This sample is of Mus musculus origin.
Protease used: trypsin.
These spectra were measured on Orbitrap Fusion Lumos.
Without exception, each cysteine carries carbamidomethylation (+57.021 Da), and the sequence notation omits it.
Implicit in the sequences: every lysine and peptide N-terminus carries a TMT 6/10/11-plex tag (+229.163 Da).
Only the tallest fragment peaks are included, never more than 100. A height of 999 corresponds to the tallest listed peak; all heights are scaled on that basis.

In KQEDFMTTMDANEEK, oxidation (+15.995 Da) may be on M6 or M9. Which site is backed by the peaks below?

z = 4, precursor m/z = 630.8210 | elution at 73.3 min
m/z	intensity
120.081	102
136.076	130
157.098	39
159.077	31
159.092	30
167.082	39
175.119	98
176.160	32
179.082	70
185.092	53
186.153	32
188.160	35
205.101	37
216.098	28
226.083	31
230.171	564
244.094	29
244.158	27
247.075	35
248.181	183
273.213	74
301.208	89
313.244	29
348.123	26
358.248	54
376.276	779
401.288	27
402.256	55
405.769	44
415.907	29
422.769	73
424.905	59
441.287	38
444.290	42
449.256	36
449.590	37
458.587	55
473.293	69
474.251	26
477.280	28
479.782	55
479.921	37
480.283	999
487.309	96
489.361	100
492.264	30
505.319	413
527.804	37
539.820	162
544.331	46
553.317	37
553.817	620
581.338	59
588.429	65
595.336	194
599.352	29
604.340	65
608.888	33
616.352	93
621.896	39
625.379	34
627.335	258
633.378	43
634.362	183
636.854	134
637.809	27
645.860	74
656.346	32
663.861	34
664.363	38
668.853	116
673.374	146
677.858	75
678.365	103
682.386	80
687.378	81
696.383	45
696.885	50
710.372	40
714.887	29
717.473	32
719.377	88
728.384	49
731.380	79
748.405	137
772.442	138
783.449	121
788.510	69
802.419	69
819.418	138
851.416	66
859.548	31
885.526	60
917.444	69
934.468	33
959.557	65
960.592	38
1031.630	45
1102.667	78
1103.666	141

Site: M6. Peptide: KQEDFM[+15.9949]TTMDANEEK. Placement on M6 fits b6²⁺ at 627.335, b7²⁺ at 677.858 and b8²⁺ at 728.384; placement on M9 does not.

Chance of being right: 99%
Assignments: imm. F (120.081); int NE-CO (216.098); int NE-H2O (226.083); cleaved tag (230.171); int NE (244.094); y2-H2O²⁺ (244.158); int MD (247.075); int TMD (348.123); b2²⁺ (358.248); y1 (376.276); b3²⁺ (422.769); b4²⁺ (480.283); y2-H2O (487.309); y2 (505.319); b5²⁺ (553.817); y3-H2O (616.352); b6²⁺ (627.335); y3 (634.362); b7-H2O²⁺ (668.853); b7²⁺ (677.858); b7²⁺ 13C (678.365); b8-H2O²⁺ (719.377); b8²⁺ (728.384); y4-NH3 (731.380); y4 (748.405); y5-NH3 (802.419); b10²⁺ (851.416); y6-NH3 (917.444); y6 (934.468); b4 (959.557)
Likely also present: ATAAEVLK, charge 2, m/z 630.90; its peaks: b2 (402.256); b3 (473.293); y2 (489.361); b4 (544.331); y3 (588.429); b5 (673.374); y4 (717.473); b6 (772.442); y5 (788.510); y6 (859.548); b7 (885.526); y7 (960.592)